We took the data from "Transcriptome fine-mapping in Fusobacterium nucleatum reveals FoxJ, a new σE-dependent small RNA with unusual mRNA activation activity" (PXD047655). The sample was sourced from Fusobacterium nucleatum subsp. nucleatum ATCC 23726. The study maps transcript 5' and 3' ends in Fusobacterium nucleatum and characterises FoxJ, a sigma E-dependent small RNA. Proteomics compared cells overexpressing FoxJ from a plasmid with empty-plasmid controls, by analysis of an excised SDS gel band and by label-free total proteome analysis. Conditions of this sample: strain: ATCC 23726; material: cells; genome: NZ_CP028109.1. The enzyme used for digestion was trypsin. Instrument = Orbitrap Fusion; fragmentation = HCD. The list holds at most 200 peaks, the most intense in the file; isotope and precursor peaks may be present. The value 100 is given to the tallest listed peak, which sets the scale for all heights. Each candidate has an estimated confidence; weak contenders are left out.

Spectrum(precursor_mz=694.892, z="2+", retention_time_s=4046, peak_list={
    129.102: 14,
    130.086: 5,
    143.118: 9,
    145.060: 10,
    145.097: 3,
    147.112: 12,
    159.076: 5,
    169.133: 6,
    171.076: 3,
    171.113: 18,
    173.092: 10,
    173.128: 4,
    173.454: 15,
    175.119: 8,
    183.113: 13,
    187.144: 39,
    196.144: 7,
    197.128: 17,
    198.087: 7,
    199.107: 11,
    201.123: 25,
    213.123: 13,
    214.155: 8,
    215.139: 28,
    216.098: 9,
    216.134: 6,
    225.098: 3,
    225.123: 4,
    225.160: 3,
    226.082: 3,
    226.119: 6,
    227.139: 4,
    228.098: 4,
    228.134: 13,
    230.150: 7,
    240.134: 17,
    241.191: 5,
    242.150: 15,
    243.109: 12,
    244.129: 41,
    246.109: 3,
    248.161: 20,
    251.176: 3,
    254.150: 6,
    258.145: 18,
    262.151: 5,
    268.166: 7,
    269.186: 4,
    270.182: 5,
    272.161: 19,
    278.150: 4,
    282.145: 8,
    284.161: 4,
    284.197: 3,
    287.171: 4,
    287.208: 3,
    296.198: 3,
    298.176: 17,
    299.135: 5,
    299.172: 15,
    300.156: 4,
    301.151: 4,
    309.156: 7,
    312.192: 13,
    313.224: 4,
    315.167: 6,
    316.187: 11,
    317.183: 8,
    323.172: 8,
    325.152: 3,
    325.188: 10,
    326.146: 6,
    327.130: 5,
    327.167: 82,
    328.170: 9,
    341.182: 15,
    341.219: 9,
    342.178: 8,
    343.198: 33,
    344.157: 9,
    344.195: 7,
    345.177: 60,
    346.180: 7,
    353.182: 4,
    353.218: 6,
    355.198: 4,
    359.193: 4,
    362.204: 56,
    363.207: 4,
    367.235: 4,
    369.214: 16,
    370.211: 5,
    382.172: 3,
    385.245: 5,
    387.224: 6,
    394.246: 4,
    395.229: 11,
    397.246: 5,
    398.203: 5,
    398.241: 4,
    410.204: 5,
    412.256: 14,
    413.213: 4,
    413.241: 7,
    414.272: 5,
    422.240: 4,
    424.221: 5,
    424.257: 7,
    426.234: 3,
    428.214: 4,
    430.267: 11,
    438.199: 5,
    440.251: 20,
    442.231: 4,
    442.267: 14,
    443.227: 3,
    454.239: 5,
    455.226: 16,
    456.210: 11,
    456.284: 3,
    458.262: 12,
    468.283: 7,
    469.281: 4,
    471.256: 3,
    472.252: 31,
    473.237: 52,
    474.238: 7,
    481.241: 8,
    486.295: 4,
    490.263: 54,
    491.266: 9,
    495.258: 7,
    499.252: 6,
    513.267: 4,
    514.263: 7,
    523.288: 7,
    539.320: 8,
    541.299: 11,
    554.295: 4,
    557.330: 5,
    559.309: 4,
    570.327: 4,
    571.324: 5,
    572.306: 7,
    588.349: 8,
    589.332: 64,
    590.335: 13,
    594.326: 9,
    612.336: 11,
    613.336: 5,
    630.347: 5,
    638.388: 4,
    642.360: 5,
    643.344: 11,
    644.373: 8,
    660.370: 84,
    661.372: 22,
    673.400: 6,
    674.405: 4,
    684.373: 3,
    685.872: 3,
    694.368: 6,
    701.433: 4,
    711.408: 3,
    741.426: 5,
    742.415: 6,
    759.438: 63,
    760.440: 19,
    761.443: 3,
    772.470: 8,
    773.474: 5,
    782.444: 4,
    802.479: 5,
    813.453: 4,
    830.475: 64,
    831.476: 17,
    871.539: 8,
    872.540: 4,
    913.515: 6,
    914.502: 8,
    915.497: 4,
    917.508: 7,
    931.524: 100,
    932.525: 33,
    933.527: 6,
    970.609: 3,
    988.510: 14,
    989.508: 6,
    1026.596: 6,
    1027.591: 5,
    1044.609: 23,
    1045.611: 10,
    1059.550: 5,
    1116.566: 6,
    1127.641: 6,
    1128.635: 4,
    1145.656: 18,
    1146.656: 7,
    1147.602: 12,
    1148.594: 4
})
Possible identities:
1. SGVTLTAVAVQNTK: 99%
Molecular formula: C59H105N17O21
Intensity explained: 72%
Backbone bonds with an ion: 12 of 13
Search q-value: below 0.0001
Taxon: Fusobacterium nucleatum
Residues the ladder does not order: S1-G2
Peak identities:
129.10 → y(1)-H2O
130.09 → y(1)-NH3
143.12 → AV-CO internal
145.06 → b(2)
145.10 → TA-CO internal
147.11 → y(1)
171.11 → AV internal
173.09 → TA internal
173.13 → VT-CO internal
183.11 → VT-H2O internal
187.14 → TL-CO internal
197.13 → TL-H2O internal
198.09 → NT-H2O internal
201.12 → VT internal
215.14 → TL internal
216.10 → NT internal
216.13 → a(3)
226.12 → b(3)-H2O
228.13 → VQ internal
230.15 → y(2)-H2O
240.13 → GVT-H2O internal
242.15 → AVA internal
243.11 → QN internal
244.13 → b(3)
248.16 → y(2)
254.15 → TAV-H2O internal
258.15 → GVT internal
270.18 → VAV internal
272.16 → TAV internal
298.18 → TLT-H2O internal
299.17 → AVQ internal
316.19 → TLT internal
317.18 → a(4)
326.15 → QNT-H2O internal
327.17 → b(4)-H2O
328.17 → b(4)-H2O isotope
341.22 → AVAV internal
342.18 → VQN internal
343.20 → TAVA internal
344.16 → QNT internal
344.20 → y(3)-H2O
345.18 → b(4)
346.18 → b(4) isotope
362.20 → y(3)
363.21 → y(3) isotope
385.25 → LTAV internal
387.22 → TLTA internal
398.24 → VAVQ internal
413.21 → AVQN internal
430.27 → a(5)
440.25 → b(5)-H2O
443.23 → VQNT internal
458.26 → b(5)
472.25 → y(4)-H2O
473.24 → y(4)-NH3
474.24 → y(4)-NH3 isotope
490.26 → y(4)
491.27 → y(4) isotope
541.30 → b(6)-H2O
559.31 → b(6)
571.32 → y(5)-H2O
572.31 → y(5)-NH3
589.33 → y(5)
590.34 → y(5) isotope
612.34 → b(7)-H2O
613.34 → b(7)-H2O isotope
630.35 → b(7)
642.36 → y(6)-H2O
643.34 → y(6)-NH3
660.37 → y(6)
661.37 → y(6) isotope
711.41 → b(8)-H2O
741.43 → y(7)-H2O
742.42 → y(7)-NH3
759.44 → y(7)
760.44 → y(7) isotope
761.44 → y(7) 2nd isotope
782.44 → b(9)-H2O
813.45 → y(8)-NH3
830.48 → y(8)
831.48 → y(8) isotope
913.52 → y(9)-H2O
914.50 → y(9)-NH3
931.52 → y(9)
932.53 → y(9) isotope
933.53 → y(9) 2nd isotope
1026.60 → y(10)-H2O
1027.59 → y(10)-H2O isotope
1044.61 → y(10)
1045.61 → y(10) isotope
1127.64 → y(11)-H2O
1128.64 → y(11)-H2O isotope
1145.66 → y(11)
1146.66 → y(11) isotope